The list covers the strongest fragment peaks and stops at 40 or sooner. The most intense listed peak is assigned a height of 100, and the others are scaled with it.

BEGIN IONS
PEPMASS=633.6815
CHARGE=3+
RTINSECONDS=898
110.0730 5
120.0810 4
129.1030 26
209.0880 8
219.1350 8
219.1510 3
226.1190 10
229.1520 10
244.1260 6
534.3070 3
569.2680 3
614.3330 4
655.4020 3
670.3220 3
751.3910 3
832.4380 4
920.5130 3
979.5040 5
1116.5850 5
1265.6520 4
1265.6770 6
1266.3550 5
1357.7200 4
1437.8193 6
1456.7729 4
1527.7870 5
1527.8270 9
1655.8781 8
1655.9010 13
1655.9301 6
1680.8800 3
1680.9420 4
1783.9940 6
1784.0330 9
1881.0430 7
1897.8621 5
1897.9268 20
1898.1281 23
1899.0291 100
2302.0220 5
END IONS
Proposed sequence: DKKAVIQHFQEKVESL (99%)
Elemental formula: C85H139N23O26
Theoretical neutral mass: 1898.0262 Da
Precursor mass error: -1.8 ppm
Bond coverage: 10 of 15
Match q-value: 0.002
Order not shown by the fragments: Q10-E14, S15-L16
Assignments: 219.1350 y2, 832.4380 y7, 979.5040 y8, 1116.5850 y9, 1357.7200 y11, 1456.7729 y12, 1527.8270 y13, 1655.9010 y14, 1783.9940 y15, 244.1260 b2, 655.4020 b6, 920.5130 b8, 534.3070 b9(2+), 1680.8800 b14, 226.1190 b2-H2O, 1899.0291 precursor, 110.0730 imm(H), 120.0810 imm(F)

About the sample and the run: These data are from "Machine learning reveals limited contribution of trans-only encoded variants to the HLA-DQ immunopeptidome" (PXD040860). The material is from Homo sapiens. Conditions of this sample: run type: fraction series; strain: IHW09072; material: HLA-homozygous B lymphoblastoid cells; medium: RPMI with 15% fetal bovine serum and sodium pyruvate; extract: HLA-DQ-bound peptides (SPVL3 antibody affinity eluate); fraction: RP-HPLC fraction 21. The workflow contained no protease digestion step. The instrument was TripleTOF 5600.